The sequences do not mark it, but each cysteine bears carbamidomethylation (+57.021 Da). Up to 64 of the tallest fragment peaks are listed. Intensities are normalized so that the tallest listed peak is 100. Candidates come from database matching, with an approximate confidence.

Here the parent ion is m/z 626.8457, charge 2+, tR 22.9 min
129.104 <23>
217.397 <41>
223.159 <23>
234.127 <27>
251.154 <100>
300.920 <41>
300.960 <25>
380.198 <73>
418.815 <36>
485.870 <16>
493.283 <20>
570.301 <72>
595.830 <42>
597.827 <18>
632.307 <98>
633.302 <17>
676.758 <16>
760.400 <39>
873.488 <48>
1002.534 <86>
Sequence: LHELKPSEGSR
Chance of being right: 90%
Modified residues: none
Calculated monoisotopic mass: 1251.6571 Da
Explained intensity: 65%
Bond coverage: 5 of 10
Precursor neutral mass: 1251.677 Da
Residues the ladder does not order: P6-R11
Peak identities:
- 251.154: b2
- 632.307: y6
- 1002.534: y9
- 380.198: b3
- 570.301: y10++
- 873.488: y8
- 760.400: y7
- 223.159: a2
- 493.283: b4

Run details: Sample details: material: bacterial cells; medium: meat simulation medium; time: exponential growth phase. For digestion, trypsin was used. MS/MS on Q Exactive HF-X, fragmentation by HCD.